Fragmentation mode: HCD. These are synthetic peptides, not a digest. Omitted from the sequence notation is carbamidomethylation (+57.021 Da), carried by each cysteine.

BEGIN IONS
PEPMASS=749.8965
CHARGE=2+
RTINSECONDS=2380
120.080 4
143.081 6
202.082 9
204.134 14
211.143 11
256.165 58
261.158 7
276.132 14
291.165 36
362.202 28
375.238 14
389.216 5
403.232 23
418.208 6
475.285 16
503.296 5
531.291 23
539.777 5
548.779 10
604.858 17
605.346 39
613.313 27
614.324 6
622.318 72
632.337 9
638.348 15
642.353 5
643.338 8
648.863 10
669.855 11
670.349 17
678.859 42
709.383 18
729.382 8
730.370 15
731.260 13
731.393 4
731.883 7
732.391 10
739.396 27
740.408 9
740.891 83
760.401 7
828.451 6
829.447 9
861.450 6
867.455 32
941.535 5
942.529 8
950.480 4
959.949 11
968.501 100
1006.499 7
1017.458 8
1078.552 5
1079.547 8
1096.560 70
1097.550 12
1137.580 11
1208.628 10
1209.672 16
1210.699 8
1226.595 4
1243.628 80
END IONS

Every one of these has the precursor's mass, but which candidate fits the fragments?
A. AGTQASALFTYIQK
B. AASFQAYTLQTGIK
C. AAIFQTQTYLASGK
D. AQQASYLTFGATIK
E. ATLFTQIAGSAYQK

It's C: AAIFQTQTYLASGK. b and y ion matches: 0 for A, 2 for B, 22 for C, 0 for D and 0 for E.

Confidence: confident
Annotation:
204.134: y2
291.165: y3
362.202: y4
475.285: y5
638.348: y6
739.396: y7
867.455: y8
968.501: y9
1096.560: y10
548.779: y10²⁺
1243.628: y11
622.318: y11²⁺
678.859: y12²⁺
143.081: b2
256.165: b3
403.232: b4
531.291: b5
632.337: b6
760.401: b7
861.450: b8
1137.580: b10
1208.628: b11
1078.552: y10-H2O
539.777: y10-H2O²⁺
1226.595: y11-NH3
613.313: y11-H2O²⁺
669.855: y12-H2O²⁺
670.349: y12-NH3²⁺
614.324: b6-H2O
1006.499: b9-H2O
375.238: a4
503.296: a5
740.891: precursor-H2O²⁺
261.158: int IF
276.132: int FQ
389.216: int IFQ
120.080: immonium F